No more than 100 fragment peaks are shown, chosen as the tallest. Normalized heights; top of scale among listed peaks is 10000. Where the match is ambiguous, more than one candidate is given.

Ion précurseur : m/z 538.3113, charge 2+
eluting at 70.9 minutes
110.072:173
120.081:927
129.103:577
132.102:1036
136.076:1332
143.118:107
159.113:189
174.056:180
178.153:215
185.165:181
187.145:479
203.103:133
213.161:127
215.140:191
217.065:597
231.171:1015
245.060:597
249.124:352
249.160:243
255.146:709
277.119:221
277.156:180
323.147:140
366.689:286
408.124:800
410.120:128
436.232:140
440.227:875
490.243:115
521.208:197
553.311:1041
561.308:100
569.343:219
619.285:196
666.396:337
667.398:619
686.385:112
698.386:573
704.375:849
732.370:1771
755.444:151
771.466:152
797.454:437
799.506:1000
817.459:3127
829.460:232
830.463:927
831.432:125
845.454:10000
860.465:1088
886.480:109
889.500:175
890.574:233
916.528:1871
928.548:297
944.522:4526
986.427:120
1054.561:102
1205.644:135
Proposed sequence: FEGRELLVI
Reliability: 99%
Modifications: none
Chemical formula: C50H82N12O14
Monoisotopic mass: 1074.6073 Da
Mass error: +0.7 ppm
Matched intensity: 64%
Backbone bonds with an ion: 7 of 8
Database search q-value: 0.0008
Protein: Carboxypeptidase E (CPE, P16870)
Measured neutral mass: 1074.608 Da
Order taken from the database: G3-R4
Matched peaks: 120.081 [imm F]; 132.102 [y1]; 213.161 [y2-H2O]; 231.171 [y2]; 249.124 [a2]; 277.119 [b2]; 366.689 [b6²⁺]; 490.243 [b4]; 619.285 [b5]; 704.375 [a6]; 732.370 [b6]; 799.506 [y7]; 817.459 [a7]; 845.454 [b7]; 916.528 [a8]; 928.548 [y8]; 944.522 [b8]

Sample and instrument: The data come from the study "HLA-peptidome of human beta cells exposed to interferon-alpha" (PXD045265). Biological source: Homo sapiens. Recorded for this sample: strain: ECN90 beta-cell line; material: pancreatic beta cells; treatment: interferon-alpha; fraction: even HPLC fractions pool. Was there a digestion step? No, the peptides were measured without protease treatment. Spectra were acquired on Q Exactive HF.